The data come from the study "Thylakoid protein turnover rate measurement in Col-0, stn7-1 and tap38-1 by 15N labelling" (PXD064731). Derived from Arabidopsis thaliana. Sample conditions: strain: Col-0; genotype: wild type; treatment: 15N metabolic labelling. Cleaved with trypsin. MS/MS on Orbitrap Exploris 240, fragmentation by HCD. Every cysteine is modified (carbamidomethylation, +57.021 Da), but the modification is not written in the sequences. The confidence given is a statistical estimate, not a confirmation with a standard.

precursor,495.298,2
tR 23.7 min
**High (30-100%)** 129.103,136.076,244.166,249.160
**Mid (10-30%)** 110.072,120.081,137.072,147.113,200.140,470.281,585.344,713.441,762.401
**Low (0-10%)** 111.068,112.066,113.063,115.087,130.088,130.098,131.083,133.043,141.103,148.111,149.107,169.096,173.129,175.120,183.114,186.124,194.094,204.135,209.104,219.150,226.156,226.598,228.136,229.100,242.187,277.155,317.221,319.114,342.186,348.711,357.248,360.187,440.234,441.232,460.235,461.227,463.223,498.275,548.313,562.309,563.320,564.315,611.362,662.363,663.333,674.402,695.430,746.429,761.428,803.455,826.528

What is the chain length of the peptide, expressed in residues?
It has 8 residues.

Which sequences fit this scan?
YIKPMLPK
Estimated confidence: 99%
Other candidates: none found

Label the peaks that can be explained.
[(147.113, "y1"), (244.166, "y2"), (357.248, "y3"), (585.344, "y5"), (713.441, "y6"), (826.528, "y7"), (277.155, "b2"), (746.429, "b6"), (129.103, "y1-H2O"), (130.088, "y1-NH3"), (226.156, "y2-H2O"), (470.281, "y4-H2O"), (348.711, "y6-NH3 2+"), (249.160, "a2"), (342.186, "PML internal"), (136.076, "imm Y")]